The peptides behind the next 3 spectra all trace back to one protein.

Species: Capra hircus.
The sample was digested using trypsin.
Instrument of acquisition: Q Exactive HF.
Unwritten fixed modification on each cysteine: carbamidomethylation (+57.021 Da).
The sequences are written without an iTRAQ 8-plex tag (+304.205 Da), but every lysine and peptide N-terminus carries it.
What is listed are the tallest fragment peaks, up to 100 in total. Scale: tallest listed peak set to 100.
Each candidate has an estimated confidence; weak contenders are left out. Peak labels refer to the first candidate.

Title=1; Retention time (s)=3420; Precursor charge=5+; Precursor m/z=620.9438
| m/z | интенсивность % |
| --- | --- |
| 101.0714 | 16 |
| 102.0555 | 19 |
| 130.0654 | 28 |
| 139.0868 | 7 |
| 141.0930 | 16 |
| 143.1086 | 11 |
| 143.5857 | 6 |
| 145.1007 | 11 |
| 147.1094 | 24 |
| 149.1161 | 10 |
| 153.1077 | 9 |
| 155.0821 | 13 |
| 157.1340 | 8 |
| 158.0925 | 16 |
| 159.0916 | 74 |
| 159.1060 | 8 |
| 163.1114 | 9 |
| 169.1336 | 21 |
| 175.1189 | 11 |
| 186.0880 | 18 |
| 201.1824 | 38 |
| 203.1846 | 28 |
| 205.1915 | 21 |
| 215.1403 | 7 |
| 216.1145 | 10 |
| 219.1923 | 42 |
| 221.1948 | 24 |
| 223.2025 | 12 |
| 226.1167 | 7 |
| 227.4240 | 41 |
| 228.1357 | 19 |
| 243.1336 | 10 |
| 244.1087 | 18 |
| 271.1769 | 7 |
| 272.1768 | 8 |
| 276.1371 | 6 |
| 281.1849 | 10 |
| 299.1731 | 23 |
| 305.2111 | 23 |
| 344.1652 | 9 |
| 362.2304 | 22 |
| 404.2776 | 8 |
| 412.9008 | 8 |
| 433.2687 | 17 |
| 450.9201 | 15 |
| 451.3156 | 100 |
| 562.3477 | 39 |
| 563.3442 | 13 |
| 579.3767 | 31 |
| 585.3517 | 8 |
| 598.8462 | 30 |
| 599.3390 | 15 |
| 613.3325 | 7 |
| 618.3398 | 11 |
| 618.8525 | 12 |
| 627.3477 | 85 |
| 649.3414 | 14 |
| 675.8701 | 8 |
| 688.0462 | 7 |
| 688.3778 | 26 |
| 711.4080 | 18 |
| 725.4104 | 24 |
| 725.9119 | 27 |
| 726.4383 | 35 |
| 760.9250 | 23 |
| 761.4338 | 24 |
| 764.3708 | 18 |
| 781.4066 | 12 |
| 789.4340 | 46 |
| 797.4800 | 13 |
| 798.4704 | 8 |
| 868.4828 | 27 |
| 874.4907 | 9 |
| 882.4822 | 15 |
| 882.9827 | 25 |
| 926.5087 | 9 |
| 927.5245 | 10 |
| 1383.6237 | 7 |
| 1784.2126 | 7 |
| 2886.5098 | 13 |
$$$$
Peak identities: 101.0714 [imm. Q] | 102.0555 [imm. E] | 159.0916 [imm. W] | 305.2111 [cleaved tag] | 362.2304 [b1] | 433.2687 [b2] | 451.3156 [y1] | 562.3477 [y2-NH3] | 579.3767 [y2] | 598.8462 [b6^2] | 618.3398 [b7-H2O^2] | 627.3477 [b7^2] | 649.3414 [b4] | 675.8701 [b8^2] | 725.4104 [b9^2] | 725.9119 [b9^2 M+1] | 726.4383 [y3] | 760.9250 [b10^2] | 764.3708 [b5] | 789.4340 [b11^2] | 797.4800 [y4] | 882.4822 [b12^2] | 882.9827 [b12^2 M+1] | 926.5087 [y5]
Top hit: GATDDKGPVAGWINALEAFQK
Reliability: very strong
Could also be: none close

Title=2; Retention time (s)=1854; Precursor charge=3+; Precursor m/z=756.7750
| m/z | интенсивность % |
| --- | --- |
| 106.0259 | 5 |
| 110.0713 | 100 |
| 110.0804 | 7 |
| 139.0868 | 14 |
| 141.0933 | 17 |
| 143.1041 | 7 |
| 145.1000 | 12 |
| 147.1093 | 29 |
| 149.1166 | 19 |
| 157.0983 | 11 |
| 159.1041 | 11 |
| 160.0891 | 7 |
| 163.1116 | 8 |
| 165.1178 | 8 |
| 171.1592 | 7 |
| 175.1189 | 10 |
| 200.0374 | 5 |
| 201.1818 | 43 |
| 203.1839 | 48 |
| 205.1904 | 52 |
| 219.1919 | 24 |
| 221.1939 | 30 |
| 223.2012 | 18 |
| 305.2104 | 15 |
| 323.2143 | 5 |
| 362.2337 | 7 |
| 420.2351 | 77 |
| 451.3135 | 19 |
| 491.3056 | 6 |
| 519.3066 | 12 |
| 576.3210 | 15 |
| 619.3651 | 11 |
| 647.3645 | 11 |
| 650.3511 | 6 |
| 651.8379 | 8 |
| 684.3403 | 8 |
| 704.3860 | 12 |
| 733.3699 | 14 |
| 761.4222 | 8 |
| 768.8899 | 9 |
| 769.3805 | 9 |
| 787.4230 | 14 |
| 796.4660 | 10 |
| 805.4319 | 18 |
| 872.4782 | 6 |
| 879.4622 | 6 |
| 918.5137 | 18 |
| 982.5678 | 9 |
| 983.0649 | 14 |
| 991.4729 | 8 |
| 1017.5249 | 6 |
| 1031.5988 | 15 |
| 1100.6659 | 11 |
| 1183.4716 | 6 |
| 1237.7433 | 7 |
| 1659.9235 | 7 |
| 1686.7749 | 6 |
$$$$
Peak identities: 110.0713 [imm. H] | 305.2104 [cleaved tag] | 420.2351 [b1] | 451.3135 [y1] | 491.3056 [a2] | 519.3066 [b2] | 576.3210 [b3] | 619.3651 [y5^2] | 647.3645 [b4] | 704.3860 [b5] | 787.4230 [b6-H2O] | 805.4319 [b6] | 918.5137 [b7] | 1031.5988 [b8] | 1100.6659 [y4]
Top hit: DVGAGTLLHGCKK
Reliability: very strong
Could also be: none close

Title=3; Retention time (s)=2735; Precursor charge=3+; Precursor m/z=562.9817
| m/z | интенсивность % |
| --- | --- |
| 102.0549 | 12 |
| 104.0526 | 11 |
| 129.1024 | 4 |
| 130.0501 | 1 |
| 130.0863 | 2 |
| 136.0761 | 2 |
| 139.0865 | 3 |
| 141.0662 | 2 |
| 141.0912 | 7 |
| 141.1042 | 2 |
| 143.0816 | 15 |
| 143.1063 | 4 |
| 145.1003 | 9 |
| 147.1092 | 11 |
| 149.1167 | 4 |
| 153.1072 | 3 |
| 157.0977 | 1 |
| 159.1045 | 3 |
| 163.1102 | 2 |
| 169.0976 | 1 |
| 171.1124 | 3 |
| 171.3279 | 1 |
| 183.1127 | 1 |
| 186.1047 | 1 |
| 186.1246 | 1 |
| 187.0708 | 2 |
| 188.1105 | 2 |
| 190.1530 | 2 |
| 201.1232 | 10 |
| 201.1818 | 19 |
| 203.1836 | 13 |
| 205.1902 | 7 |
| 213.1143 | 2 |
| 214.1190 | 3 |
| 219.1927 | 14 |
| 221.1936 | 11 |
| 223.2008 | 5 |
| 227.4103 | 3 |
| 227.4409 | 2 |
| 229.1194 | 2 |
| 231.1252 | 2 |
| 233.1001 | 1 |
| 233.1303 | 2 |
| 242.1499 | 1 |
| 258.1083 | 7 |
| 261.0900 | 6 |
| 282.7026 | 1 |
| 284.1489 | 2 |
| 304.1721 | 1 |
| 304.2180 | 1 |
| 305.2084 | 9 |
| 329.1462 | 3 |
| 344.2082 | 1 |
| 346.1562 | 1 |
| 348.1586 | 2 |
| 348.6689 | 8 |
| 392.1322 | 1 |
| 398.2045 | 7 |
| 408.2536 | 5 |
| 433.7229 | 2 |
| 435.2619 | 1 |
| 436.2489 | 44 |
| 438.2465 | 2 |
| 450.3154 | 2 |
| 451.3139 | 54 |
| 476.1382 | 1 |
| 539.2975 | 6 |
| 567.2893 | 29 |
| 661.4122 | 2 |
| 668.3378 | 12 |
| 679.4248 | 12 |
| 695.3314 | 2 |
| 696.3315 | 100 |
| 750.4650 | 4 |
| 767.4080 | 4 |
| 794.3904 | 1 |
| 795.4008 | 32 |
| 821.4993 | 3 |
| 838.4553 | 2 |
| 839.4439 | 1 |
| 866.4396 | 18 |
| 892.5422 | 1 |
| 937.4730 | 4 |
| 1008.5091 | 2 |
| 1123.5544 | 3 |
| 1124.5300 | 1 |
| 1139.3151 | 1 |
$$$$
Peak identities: 102.0549 [imm. E] | 104.0526 [imm. M] | 143.0816 [internal AA] | 171.1124 [internal VA] | 187.0708 [internal AD] | 214.1190 [internal AAA] | 242.1499 [internal VAA] | 258.1083 [internal AAD] | 261.0900 [internal ME] | 282.7026 [y2^2] | 305.2084 [cleaved tag] | 329.1462 [internal AAAD] | 408.2536 [a1] | 436.2489 [b1] | 451.3139 [y1] | 539.2975 [a2] | 567.2893 [b2] | 661.4122 [y3-H2O] | 668.3378 [a3] | 679.4248 [y3] | 696.3315 [b3] | 750.4650 [y4] | 767.4080 [a4] | 795.4008 [b4] | 821.4993 [y5] | 866.4396 [b5] | 892.5422 [y6] | 937.4730 [b6] | 1008.5091 [b7]
Top hit: MMEVAAADIK
Reliability: very strong
Could also be: none close

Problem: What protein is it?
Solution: Cytosolic non-specific dipeptidase (CNDP2, A0A8C2XXH2).

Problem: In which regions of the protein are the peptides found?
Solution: MMEVAAADIK (44-53), GATDDKGPVAGWINALEAFQK (129-149), DVGAGTLLHGCKK (290-302).

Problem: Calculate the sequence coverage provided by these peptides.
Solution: 44 of the 519 residues, or 8%.